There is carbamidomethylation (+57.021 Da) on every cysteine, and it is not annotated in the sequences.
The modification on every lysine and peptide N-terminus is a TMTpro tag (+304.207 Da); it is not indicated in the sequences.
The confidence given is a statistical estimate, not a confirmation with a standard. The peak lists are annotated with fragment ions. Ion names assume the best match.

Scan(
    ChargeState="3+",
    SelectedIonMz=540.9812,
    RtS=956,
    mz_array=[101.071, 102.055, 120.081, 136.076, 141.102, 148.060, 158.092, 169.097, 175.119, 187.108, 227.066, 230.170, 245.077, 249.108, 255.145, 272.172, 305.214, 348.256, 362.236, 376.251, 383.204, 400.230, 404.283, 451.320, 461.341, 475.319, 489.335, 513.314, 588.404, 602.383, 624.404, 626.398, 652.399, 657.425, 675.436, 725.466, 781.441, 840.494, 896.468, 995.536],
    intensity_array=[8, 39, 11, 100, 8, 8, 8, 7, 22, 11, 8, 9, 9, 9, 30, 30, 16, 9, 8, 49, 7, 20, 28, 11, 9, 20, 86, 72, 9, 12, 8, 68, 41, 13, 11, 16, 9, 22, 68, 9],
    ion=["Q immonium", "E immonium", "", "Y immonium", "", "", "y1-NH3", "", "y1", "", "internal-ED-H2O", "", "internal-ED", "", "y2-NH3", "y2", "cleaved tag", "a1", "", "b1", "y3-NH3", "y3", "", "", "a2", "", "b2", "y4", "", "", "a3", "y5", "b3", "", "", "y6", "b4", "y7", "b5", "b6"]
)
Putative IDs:
1) ALYEDVILQPR: 0.99
Modified residues: only the fixed ones
Matched intensity: 81%
From protein: E1A-binding protein p400 (Ep400, Q8CHI8)
Position in protein: 1333-1343

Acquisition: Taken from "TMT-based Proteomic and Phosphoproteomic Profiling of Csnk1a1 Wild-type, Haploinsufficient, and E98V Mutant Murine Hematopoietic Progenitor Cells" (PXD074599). This sample is of Mus musculus origin. The digest was prepared with trypsin. How were the spectra acquired? On Orbitrap Exploris 480, using HCD.